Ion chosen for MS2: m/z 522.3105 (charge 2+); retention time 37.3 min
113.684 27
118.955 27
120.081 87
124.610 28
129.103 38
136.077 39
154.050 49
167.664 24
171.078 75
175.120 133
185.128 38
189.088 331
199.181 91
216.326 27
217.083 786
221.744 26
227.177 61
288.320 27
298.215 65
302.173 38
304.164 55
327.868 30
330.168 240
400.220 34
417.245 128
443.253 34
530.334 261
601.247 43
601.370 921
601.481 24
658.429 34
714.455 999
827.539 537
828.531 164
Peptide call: SELINALKVG
Assignment confidence: 65%
Precursor neutral mass: 1042.606 Da
Identified fragments: 185.128 AL internal | 189.088 a(2) | 199.181 LI-CO internal | 217.083 b(2) | 227.177 LI internal | 302.173 a(3) | 330.168 b(3) | 443.253 b(4) | 601.370 y(6) | 714.455 y(7) | 827.539 y(8)

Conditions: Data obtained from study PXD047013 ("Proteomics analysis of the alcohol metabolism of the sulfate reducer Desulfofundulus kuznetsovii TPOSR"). Sample from Desulfofundulus sp. TPOSR. Proteins were proteolysed with trypsin. Spectra were acquired by HCD fragmentation; the instrument was Orbitrap Exploris 480.